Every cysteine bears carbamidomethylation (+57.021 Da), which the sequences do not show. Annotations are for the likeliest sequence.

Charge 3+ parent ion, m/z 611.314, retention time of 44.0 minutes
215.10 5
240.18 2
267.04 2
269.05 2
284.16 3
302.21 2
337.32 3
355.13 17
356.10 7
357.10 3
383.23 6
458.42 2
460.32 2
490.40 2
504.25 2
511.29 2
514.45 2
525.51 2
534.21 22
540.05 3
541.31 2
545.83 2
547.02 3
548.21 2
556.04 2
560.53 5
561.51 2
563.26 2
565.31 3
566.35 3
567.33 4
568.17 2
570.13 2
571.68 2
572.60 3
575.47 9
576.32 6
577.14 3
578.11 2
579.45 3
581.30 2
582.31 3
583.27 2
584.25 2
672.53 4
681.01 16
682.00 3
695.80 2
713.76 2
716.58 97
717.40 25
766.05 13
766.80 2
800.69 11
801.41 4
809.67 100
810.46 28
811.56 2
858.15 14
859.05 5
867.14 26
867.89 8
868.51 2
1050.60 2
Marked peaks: 809.67 is y15++ | 716.58 is y13++ | 867.14 is y16++ | 534.21 is y15-H2O+++ | 681.01 is y12++ | 858.15 is y16-H2O++ | 766.05 is y14++ | 800.69 is y15-H2O++ | 383.23 is b4-H2O | 215.10 is b2 | 560.53 is y10++ | 582.31 is b6-H2O | 284.16 is b3-H2O | 302.21 is b3
Assignment: VDSVAQLAEVEASEKEK
Posterior probability: 99%
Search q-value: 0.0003 | Protein match: CCT-beta (TCDM_04540, V5BL37) | Protein positions: 257-273 | Organism: Trypanosoma cruzi

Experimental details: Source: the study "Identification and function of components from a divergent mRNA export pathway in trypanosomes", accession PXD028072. Sample origin: Trypanosoma cruzi Dm28c. The sample: strain: Dm28c; treatment: pull-down bait TcSub2. Digestion was done with trypsin. Which instrument? LTQ Orbitrap XL ETD. Fragments were measured at unit resolution, so match them within 0.5 m/z.